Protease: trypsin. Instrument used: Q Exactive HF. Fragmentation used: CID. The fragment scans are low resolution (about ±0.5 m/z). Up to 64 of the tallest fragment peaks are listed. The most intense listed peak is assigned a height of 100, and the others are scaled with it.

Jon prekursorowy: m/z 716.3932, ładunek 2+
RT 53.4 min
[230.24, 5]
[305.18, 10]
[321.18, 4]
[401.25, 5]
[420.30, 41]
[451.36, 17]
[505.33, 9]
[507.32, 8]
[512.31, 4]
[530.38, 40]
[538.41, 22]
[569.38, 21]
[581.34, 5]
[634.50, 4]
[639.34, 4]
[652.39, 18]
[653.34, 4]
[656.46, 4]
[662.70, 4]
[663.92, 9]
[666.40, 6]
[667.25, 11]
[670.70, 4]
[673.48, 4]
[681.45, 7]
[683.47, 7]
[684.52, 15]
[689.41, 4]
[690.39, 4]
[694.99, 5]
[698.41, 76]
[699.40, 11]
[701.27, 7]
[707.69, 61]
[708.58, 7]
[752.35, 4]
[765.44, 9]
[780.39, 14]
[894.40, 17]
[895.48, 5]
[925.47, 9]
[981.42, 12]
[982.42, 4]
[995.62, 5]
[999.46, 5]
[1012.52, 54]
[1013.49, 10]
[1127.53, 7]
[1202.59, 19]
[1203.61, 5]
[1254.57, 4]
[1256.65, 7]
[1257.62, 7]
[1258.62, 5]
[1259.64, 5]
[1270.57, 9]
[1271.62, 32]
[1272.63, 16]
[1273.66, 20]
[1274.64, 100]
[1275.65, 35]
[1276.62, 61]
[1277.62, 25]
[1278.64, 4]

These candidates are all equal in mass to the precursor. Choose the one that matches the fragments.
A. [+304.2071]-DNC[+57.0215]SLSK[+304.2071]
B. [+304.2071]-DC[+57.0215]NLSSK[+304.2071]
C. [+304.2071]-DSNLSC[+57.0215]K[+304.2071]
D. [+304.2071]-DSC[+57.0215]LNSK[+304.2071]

Option D.

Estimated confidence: 0.99
Assigned peaks:
mz,ion
420.30,b1
451.36,y1
507.32,b2
538.41,y2
639.34,a3
652.39,y3
653.34,y3 isotope
667.25,b3
707.69,p-H2O^2
752.35,a4
765.44,y4
780.39,b4
894.40,b5
895.48,b5 isotope
925.47,y5
981.42,b6
982.42,b6 isotope
1012.52,y6
1013.49,y6 isotope